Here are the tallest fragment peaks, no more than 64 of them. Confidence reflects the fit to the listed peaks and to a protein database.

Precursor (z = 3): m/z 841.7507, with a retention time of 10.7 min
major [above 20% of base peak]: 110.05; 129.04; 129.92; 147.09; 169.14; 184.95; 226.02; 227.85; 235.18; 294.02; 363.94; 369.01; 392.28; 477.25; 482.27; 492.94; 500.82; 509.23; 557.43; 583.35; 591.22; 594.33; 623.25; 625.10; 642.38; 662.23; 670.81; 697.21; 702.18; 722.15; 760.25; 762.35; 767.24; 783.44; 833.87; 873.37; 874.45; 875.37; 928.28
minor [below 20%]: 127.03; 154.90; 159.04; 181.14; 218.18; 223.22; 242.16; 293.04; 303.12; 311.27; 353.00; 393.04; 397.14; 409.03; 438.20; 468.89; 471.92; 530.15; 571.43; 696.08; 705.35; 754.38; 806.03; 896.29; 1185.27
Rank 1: GTSYKYEVALAGPALELHNC[Carbamidomethyl]MAK (confidence 99%)
PTMs: carbamidomethylation on C20
Chemical formula: C111H175N29O34S2
Mass error: +0.2 ppm
Intensity explained: 33%
Cleavages seen: 12 of 22
Precursor neutral mass: 2522.230 Da
Peak identities:
mz,ion
110.05,Imm-H
129.04,y1-H2O+
147.09,y1+
159.04,b2+
218.18,y2+
409.03,b4+
509.23,y4+
583.35,b11-H2O++
623.25,y5+
642.38,y11++
670.81,y12++
705.35,b14++
760.25,y6+
873.37,y7+
928.28,b8+

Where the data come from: Proteins were digested with trypsin. Tandem mass spectra were obtained on Orbitrap Fusion Lumos. Fragments were measured at unit resolution, so match them within 0.5 m/z.